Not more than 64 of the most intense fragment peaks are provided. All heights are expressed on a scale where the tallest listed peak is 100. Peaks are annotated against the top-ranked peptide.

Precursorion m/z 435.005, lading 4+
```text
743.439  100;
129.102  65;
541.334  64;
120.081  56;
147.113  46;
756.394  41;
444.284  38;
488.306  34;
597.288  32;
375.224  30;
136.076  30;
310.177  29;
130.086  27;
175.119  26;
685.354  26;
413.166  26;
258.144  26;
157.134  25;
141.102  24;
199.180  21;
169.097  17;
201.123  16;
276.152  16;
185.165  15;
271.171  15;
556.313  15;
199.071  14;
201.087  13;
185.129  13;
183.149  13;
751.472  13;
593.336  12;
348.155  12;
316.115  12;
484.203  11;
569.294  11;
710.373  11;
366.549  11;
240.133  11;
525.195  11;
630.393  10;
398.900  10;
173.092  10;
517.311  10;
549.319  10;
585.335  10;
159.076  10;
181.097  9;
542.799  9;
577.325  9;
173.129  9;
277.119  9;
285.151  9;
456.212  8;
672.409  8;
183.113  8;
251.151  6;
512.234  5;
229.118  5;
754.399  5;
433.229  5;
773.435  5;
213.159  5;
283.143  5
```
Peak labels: 147.113 [y_1], 444.284 [y_4], 541.334 [y_5], 271.171 [y_5 2+], 751.472 [y_7], 375.224 [y_13 4+], 169.097 [b_2], 240.133 [b_3], 484.203 [b_5], 129.102 [y_1-H2O], 130.086 [y_1-NH3], 141.102 [a_2], 456.212 [a_5], 316.115 [internal AED], 413.166 [internal PAED], 512.234 [internal PAEDV], 120.081 [Imm-F]
Match: APAEDVFKKPLPPTVK (prob. 90%)
Modifications: none
Backbone bonds with an ion: 7 of 15
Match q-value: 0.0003
Protein: RNA-binding protein 6 (RBM6, P78332)
Residues: 872-887
Measured neutral mass: 1735.991 Da
Stretches of unproven order: A1-P2, E4-D5, V6-K9, P10-L11, P13-V15

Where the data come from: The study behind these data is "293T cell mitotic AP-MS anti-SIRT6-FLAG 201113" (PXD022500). The sample originates from Homo sapiens. Sample conditions: strain: HEK293T; material: cells; treatment: paclitaxel (mitotic arrest); time: mitosis; medium: DMEM with 10% fetal bovine serum; extract: anti-FLAG immunoprecipitation, in-gel digest. The proteins were cleaved with trypsin. The measurements used Q Exactive HF as the mass spectrometer and HCD for fragmentation.